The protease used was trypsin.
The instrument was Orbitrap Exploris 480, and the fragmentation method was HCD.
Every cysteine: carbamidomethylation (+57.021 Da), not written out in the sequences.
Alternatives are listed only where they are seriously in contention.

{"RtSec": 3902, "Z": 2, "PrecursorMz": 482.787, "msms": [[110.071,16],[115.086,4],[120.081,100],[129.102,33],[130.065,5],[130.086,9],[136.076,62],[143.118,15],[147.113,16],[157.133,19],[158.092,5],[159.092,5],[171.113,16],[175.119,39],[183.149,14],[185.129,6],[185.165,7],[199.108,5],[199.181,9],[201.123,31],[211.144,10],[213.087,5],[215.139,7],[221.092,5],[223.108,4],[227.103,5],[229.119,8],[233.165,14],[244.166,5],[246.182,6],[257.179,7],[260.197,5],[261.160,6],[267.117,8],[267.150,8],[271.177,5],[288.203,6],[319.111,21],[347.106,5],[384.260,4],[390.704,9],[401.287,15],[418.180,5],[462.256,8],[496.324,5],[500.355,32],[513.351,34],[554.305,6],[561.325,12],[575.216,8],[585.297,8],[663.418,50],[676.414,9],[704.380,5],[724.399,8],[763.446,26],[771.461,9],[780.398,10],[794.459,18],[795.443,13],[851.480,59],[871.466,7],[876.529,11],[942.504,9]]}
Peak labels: 175.119 is y1; 288.203 is y2; 401.287 is y3; 500.355 is y4; 663.418 is y5; 794.459 is y6; 851.480 is y7; 171.113 is b2; 158.092 is y1-NH3; 271.177 is y2-NH3; 384.260 is y3-NH3; 143.118 is a2; 136.076 is immonium Y
Interpretation: LGMYVLLR
Match confidence: confident, 99%
Next best: none in contention
PTMs: none | Molecular formula: C45H77N11O10S | Bond coverage: 7 of 7 | Neutral mass: 963.559 Da | Residues whose order the peaks leave open: none
Likely interfering peptide: LADERLPLFLSYPIKR, charge 4, m/z 483.53; its peaks: 185.129 is b2; 513.351 is y4; 585.297 is b5; 676.414 is y5; 763.446 is y6; 876.529 is y7